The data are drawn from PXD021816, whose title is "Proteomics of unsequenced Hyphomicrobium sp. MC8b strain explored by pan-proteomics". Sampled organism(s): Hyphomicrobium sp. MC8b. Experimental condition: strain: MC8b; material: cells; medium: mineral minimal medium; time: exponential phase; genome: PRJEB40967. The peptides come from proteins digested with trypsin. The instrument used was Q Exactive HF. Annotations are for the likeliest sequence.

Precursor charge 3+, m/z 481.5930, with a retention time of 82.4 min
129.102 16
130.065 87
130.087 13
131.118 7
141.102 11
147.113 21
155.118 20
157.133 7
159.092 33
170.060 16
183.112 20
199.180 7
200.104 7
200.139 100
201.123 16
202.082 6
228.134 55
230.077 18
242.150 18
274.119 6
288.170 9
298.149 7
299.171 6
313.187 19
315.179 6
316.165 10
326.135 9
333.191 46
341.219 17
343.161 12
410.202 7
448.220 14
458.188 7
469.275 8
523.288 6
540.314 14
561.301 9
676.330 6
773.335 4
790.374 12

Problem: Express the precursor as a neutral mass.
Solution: The expression (m/z − 1.00728) × 3 evaluates to 1441.757 Da.

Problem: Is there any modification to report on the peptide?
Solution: No, none.

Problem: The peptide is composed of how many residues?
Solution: 12 residues long.

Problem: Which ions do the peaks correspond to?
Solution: 147.113 is y1 | 333.191 is y2 | 448.220 is y3 | 561.301 is y4 | 676.330 is y5 | 790.374 is y6 | 228.134 is b2 | 341.219 is b3 | 469.275 is b4 | 540.314 is b5 | 129.102 is y1-H2O | 130.087 is y1-NH3 | 316.165 is y2-NH3 | 523.288 is b5-NH3 | 200.139 is a2 | 200.104 is internal QA | 202.082 is internal ND-CO | 230.077 is internal ND | 242.150 is internal IQ | 299.171 is internal ALN | 313.187 is internal IQA | 343.161 is internal LND | 458.188 is internal NDLD | 159.092 is imm. W

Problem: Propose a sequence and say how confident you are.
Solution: NIIQALNDLDWK
Conf.: confident
Other possibilities: -